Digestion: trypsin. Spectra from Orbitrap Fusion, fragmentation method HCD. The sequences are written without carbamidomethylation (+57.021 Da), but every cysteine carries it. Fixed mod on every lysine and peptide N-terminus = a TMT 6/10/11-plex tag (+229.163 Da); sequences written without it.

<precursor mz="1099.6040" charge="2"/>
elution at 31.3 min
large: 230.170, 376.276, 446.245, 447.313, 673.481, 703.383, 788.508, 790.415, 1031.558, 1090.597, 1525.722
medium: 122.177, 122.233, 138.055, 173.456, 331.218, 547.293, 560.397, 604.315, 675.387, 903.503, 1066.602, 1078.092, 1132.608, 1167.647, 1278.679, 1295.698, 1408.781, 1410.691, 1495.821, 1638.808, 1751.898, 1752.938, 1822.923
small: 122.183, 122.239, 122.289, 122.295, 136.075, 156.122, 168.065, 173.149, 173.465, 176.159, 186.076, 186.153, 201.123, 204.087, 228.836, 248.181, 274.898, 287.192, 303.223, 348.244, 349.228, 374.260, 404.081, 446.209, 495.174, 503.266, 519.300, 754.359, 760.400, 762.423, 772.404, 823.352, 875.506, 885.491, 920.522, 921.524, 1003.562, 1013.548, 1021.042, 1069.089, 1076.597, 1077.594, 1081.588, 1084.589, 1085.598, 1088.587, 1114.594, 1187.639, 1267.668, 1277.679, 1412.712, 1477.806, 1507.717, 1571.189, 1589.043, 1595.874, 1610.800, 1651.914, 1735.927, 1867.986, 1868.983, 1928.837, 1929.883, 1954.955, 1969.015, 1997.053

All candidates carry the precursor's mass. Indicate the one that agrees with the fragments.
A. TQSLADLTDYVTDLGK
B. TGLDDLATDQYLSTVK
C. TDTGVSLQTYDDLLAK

Option C.

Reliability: 0.99
Fragment annotation:
  376.276 y1
  447.313 y2
  560.397 y3
  673.481 y4
  788.508 y5
  1066.602 y7
  1167.647 y8
  1295.698 y9
  1408.781 y10
  1495.821 y11
  1651.914 y13
  1867.986 y15
  331.218 b1
  446.245 b2
  547.293 b3
  604.315 b4
  703.383 b5
  790.415 b6
  903.503 b7
  1031.558 b8
  1132.608 b9
  1410.691 b11
  1525.722 b12
  1638.808 b13
  1751.898 b14
  1822.923 b15
  1278.679 y9-NH3
  1477.806 y11-H2O
  1735.927 y14-NH3
  772.404 b6-H2O
  885.491 b7-H2O
  1013.548 b8-H2O
  1114.594 b9-H2O
  1507.717 b12-H2O
  303.223 a1
  519.300 a3
  675.387 a5
  762.423 a6
  875.506 a7
  1003.562 a8
  1090.597 p-H2O^2+
  201.123 int. SL
  495.174 int. TYDD
  136.075 immonium Y
  230.170 tag ion
  1868.983 y15 13C